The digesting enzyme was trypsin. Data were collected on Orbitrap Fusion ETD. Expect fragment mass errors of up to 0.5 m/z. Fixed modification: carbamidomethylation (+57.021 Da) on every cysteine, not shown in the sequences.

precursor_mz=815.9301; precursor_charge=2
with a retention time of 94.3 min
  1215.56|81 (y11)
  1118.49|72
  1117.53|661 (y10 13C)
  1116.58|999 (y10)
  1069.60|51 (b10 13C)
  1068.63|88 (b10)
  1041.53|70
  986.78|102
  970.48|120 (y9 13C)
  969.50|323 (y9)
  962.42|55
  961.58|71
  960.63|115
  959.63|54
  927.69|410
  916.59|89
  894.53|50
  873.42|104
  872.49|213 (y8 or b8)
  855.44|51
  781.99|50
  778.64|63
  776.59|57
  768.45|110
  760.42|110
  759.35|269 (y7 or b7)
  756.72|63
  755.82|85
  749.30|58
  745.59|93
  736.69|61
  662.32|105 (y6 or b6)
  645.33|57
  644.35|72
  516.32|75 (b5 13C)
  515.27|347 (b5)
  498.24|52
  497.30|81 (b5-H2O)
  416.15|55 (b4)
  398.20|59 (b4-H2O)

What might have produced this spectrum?
1) NSTIVFPLPVDMLQG, probability 0.99